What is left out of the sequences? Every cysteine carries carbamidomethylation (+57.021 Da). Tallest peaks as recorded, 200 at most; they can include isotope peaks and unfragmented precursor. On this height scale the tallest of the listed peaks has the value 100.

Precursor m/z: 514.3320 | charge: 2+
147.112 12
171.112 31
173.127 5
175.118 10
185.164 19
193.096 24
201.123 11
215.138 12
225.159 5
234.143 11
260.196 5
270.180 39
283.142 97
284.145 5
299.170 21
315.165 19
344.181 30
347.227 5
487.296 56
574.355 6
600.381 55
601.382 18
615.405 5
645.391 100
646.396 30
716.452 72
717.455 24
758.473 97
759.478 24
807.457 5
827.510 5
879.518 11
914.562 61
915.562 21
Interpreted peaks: 147.112 = y1, 171.112 = b2, 173.127 = internal LS-CO, 201.123 = internal LS, 234.143 = y2, 270.180 = b3, 299.170 = internal IAN, 347.227 = y3, 574.355 = y5, 645.391 = y6, 646.396 = y6 M+1, 758.473 = y7, 759.478 = y7 M+1, 914.562 = y9, 915.562 = y9 M+1
Sequences that fit:
  LGVIANLLSK	almost certain
Molecular formula: C47H86N12O13 | Calculated monoisotopic mass: 1026.6437 Da | Error: +5.6 ppm | Explained intensity: 50% | Bonds covered: 8 of 9 | Measured neutral mass: 1026.649 Da

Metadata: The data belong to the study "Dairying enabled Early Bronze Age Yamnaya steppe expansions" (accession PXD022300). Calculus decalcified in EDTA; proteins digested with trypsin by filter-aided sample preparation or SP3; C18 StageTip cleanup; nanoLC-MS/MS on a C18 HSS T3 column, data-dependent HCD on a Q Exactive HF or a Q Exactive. Conditions of this sample: organism: Homo sapiens; material: dental calculus (ancient). Enzyme: trypsin. Source instrument: Q Exactive HF.